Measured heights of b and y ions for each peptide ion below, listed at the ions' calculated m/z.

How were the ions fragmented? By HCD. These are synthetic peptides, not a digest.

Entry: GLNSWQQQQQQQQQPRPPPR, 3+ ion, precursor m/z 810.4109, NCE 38
171.113 = 10% (b(2))
175.119 = 26% (y(1))
272.172 = 7% (y(2))
285.156 = 13% (b(3))
360.219 = 12% (y(6) 2+)
372.188 = 8% (b(4))
466.277 = 89% (y(4))
488.278 = 8% (y(8) 2+)
552.307 = 11% (y(9) 2+)
616.336 = 35% (y(10) 2+)
680.366 = 34% (y(11) 2+)
744.395 = 34% (y(12) 2+)
808.424 = 71% (y(13) 2+)
872.453 = 97% (y(14) 2+)
936.483 = 100% (y(15) 2+)
1029.522 = 43% (y(16) 2+)
1073.038 = 28% (y(17) 2+)
1130.060 = 8% (y(18) 2+)

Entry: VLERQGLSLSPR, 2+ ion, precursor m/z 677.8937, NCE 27
175.119 = 27% (y(1))
213.160 = 12% (b(2))
272.172 = 19% (y(2))
359.204 = 12% (y(3))
498.303 = 16% (b(4))
507.296 = 100% (y(9) 2+)
559.320 = 12% (y(5))
571.817 = 13% (y(10) 2+)
729.425 = 27% (y(7))
857.484 = 34% (y(8))
883.500 = 10% (b(8))
996.584 = 20% (b(9))
1083.616 = 48% (b(10))

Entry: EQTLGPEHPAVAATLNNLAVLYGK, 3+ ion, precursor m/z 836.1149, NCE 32
147.113 = 15% (y(1))
204.134 = 74% (y(2))
258.108 = 64% (b(2))
359.156 = 34% (b(3))
367.198 = 100% (y(3))
480.282 = 99% (y(4))
529.262 = 5% (b(5))
579.350 = 51% (y(5))
650.387 = 82% (y(6))
701.852 = 5% (b(14) 2+)
763.471 = 33% (y(7))
815.415 = 3% (b(16) 2+)
872.437 = 10% (b(17) 2+)
876.494 = 7% (y(17) 2+)
877.514 = 37% (y(8))
892.416 = 12% (b(8))
928.979 = 5% (b(18) 2+)
989.541 = 11% (y(19) 2+)
991.557 = 88% (y(9))
1018.052 = 38% (y(20) 2+)
1060.506 = 7% (b(10))
1074.594 = 16% (y(21) 2+)
1104.641 = 27% (y(10))
1125.118 = 33% (y(22) 2+)
1159.574 = 14% (b(11))
1205.689 = 29% (y(11))
1230.611 = 11% (b(12))
1276.726 = 18% (y(12))
1301.648 = 16% (b(13))
1347.763 = 21% (y(13))
1402.696 = 7% (b(14))
1446.832 = 7% (y(14))
1517.869 = 4% (y(15))
1614.921 = 25% (y(16))

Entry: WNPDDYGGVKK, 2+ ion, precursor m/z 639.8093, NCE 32
147.113 = 7% (y(1))
275.208 = 5% (y(2))
301.130 = 23% (b(2))
431.298 = 3% (y(4))
488.319 = 6% (y(5))
489.748 = 34% (y(9) 2+)
546.770 = 5% (y(10) 2+)
651.382 = 15% (y(6))
766.409 = 12% (y(7))
881.436 = 8% (y(8))
978.489 = 100% (y(9))
1092.532 = 5% (y(10))

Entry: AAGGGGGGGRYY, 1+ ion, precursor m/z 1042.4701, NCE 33
345.145 = 14% (y(2))
371.167 = 6% (b(6))
428.189 = 6% (b(7))
485.210 = 12% (b(8))
501.246 = 10% (y(3))
542.232 = 6% (b(9))
558.267 = 8% (y(4))
615.289 = 7% (y(5))
672.310 = 7% (y(6))
698.333 = 100% (b(10))
729.331 = 10% (y(7))
786.353 = 11% (y(8))
843.374 = 11% (y(9))
861.396 = 34% (b(11))
900.396 = 13% (y(10))

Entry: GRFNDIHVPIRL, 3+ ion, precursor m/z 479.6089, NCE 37
132.102 = 2% (y(1))
214.130 = 2% (b(2))
249.674 = 2% (y(4) 2+)
288.203 = 3% (y(2))
295.638 = 2% (b(5) 2+)
367.737 = 6% (y(6) 2+)
401.287 = 3% (y(3))
420.709 = 10% (b(7) 2+)
475.241 = 3% (b(4))
498.340 = 76% (y(4))
590.268 = 100% (b(5))
597.408 = 26% (y(5))
703.352 = 45% (b(6))
734.467 = 7% (y(6))
840.411 = 5% (b(7))

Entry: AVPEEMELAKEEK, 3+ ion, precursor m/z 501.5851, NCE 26
147.113 = 2% (y(1))
171.113 = 11% (b(2))
276.155 = 5% (y(2))
533.293 = 2% (y(4))
553.774 = 5% (y(9) 2+)
604.330 = 3% (y(5))
618.295 = 8% (y(10) 2+)
666.821 = 100% (y(11) 2+)
717.414 = 2% (y(6))
846.457 = 2% (y(7))
977.497 = 2% (y(8))
1106.540 = 3% (y(9))